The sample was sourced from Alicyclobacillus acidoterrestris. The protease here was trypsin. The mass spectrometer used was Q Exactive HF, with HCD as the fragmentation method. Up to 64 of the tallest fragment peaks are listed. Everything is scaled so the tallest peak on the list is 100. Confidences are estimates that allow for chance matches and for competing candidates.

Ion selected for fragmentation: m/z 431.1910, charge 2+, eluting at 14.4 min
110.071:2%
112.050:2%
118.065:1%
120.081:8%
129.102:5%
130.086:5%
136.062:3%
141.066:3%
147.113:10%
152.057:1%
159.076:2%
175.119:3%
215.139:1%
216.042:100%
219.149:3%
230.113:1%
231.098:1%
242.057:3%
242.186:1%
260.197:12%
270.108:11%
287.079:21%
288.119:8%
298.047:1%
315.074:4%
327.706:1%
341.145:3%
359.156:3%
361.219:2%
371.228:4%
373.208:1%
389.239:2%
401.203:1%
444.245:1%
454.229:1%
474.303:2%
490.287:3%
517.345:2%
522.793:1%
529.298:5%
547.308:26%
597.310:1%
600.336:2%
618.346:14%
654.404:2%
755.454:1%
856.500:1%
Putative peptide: Y[Phospho]AGTEIK
Match probability: 99%
Not ruled out: none close
Modifications: phosphorylation on Y1
Molecular formula: C35H57N8O15P
Theoretical neutral mass: 860.3681 Da
Error: -0.8 ppm
Intensity explained: 83%
From protein: Co-chaperonin GroES (groES, T0BUU2)
Stretches of unproven order: none
Ion assignments: y1-H2O = 129.10 | y1-NH3 = 130.09 | internal GT-H2O = 141.07 | y1 = 147.11 | internal GT = 159.08 | a1 = 216.04 | internal AGT = 230.11 | internal TE = 231.10 | y2-H2O = 242.19 | y2 = 260.20 | internal GTE-H2O = 270.11 | a2 = 287.08 | internal GTE = 288.12 | b2 = 315.07 | internal AGTE = 359.16 | y3-H2O = 371.23 | y3 = 389.24 | internal GTEI = 401.20 | y4 = 490.29 | y5-H2O = 529.30 | y5 = 547.31 | y6-H2O = 600.34 | y6 = 618.35